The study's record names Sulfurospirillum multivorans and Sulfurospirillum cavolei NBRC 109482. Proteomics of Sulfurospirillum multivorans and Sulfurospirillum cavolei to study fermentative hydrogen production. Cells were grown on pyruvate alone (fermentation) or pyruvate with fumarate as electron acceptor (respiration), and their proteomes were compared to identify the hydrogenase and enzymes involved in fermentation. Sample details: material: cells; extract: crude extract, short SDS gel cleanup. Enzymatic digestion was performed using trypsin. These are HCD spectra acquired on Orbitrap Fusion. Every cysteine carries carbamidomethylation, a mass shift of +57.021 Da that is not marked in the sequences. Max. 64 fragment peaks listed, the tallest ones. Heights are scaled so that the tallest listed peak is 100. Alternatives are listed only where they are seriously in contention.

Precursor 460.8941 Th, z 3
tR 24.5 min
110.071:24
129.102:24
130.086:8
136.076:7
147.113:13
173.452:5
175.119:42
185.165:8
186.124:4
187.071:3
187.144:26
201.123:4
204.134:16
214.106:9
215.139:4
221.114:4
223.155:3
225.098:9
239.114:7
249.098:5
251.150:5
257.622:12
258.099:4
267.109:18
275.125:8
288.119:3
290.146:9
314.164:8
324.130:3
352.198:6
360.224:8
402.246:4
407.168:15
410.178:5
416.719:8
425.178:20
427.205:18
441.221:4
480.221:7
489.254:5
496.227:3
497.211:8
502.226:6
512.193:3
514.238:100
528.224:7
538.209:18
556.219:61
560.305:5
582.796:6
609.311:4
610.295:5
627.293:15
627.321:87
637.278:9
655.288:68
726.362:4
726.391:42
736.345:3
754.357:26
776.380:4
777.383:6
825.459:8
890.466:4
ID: HEGTMVVISHDR
Assignment confidence: 0.99
Mods: none
Molecular formula: C57H93N19O19S
Theoretical neutral mass: 1379.6616 Da
Explained intensity: 76%
Bonds covered: 10 of 11
Measured neutral mass: 1379.660 Da
Stretches of unproven order: H1-E2
Fragment ions: 110.071 (immonium H); 175.119 (y1); 187.071 (internal EG); 201.123 (internal IS); 214.106 (y3++); 225.098 (internal SH); 239.114 (a2); 249.098 (b2-H2O); 257.622 (y4++); 267.109 (b2); 288.119 (internal EGT); 290.146 (y2); 314.164 (y5++); 324.130 (b3); 407.168 (b4-H2O); 410.178 (y3-NH3); 425.178 (b4); 427.205 (y3); 496.227 (y4-H2O); 497.211 (y4-NH3); 514.238 (y4); 528.224 (a5); 538.209 (b5-H2O); 556.219 (b5); 609.311 (y5-H2O); 610.295 (y5-NH3); 627.293 (a6); 627.321 (y5); 637.278 (b6-H2O); 655.288 (b6); 726.362 (a7); 726.391 (y6); 736.345 (b7-H2O); 754.357 (b7); 825.459 (y7)
Likely also present: TLHHISEAEGVGK, 3+, precursor 459.91. Ions: 147.113 (y1); 204.134 (y2); 215.139 (b2); 352.198 (b3); 360.224 (y4); 489.254 (b4); 560.305 (y6); 776.380 (y8)